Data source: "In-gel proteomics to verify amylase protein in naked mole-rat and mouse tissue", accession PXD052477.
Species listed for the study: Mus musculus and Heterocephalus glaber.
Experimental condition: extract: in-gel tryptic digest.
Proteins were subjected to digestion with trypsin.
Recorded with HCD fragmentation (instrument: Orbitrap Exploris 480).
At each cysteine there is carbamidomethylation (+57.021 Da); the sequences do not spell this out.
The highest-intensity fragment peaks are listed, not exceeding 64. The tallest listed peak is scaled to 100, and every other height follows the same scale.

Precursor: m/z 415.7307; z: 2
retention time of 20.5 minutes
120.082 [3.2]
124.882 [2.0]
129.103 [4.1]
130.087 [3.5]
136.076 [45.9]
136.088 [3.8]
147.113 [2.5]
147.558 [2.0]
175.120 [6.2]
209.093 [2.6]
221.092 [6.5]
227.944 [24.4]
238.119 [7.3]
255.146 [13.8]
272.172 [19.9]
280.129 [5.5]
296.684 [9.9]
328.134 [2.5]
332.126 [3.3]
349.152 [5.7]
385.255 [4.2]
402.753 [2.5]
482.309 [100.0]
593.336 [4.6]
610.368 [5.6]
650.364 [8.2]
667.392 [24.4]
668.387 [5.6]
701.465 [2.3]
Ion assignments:
y1 175.12
y2 272.17
y3 385.26
y4 482.31
y5 610.37
y6 667.39
b2 221.09
b3 349.15
y2-NH3 255.15
y5-NH3 593.34
y6-NH3 650.36
b3-NH3 332.13
imm(Y) 136.08
Sequence: YGQPIPR
How sure: very strong
Modified residues: none
Monoisotopic mass: 829.4446 Da
Share of listed intensity explained: 75%
Order not shown by the fragments: none